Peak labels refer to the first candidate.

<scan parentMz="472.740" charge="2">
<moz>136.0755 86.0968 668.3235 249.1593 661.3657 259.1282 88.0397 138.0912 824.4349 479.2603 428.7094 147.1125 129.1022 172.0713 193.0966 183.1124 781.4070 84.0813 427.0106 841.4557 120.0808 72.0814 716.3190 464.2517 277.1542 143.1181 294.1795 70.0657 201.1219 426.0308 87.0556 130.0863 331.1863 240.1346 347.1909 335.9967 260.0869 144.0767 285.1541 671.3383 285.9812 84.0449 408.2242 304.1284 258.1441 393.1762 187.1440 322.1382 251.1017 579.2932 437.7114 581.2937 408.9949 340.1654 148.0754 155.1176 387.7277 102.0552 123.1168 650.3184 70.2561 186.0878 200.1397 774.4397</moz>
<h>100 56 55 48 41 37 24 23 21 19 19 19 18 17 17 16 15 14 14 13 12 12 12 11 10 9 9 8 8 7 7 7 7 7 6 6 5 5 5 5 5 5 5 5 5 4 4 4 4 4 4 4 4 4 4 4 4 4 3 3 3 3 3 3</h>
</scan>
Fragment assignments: y(1) +K at 147.1125, y(3) +AE at 347.1909, y(5) +SF at 581.2937, y(6) +S at 668.3235, y(7) +L at 781.4070, b(2) +YL at 277.1542, y(1)-H2O at 129.1022, y(1)-NH3 at 130.0863, y(2)-H2O at 258.1441, y(2)-NH3 at 259.1282, y(6)-H2O at 650.3184, a(2) at 249.1593, LS-H2O internal at 183.1124, LS internal at 201.1219, SSF-H2O internal at 304.1284, SSF internal at 322.1382, SSFA internal at 393.1762, immonium E-H2O at 84.0449, immonium K-NH3 at 84.0813, immonium L/I at 86.0968, immonium E at 102.0552, immonium F at 120.0808, immonium Y at 136.0755
Candidates, best first:
  YLSSFAEK, confident
Molecular formula: C44H65N9O14
Monoisotopic mass: 943.4651 Da
Explained intensity: 54%
Bond coverage: 5 of 7
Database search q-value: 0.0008
Observed mass: 943.465 Da

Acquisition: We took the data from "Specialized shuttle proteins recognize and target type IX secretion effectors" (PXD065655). This one is from Flavobacterium johnsoniae. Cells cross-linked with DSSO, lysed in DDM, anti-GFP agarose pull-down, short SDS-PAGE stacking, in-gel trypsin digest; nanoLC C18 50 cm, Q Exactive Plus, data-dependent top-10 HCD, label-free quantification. Experimental condition: strain: CJ1827 (streptomycin-resistant derivative of ATCC 17061); material: cell lysate; medium: Casitone Yeast Extract (CYE); extract: anti-GFP co-immunoprecipitation after DSSO cross-linking. Protease used: trypsin. The measurements were made on Q Exactive Plus. These are deconvoluted peaks, so an ion of higher charge, the precursor included, can appear at its 1+ m/z.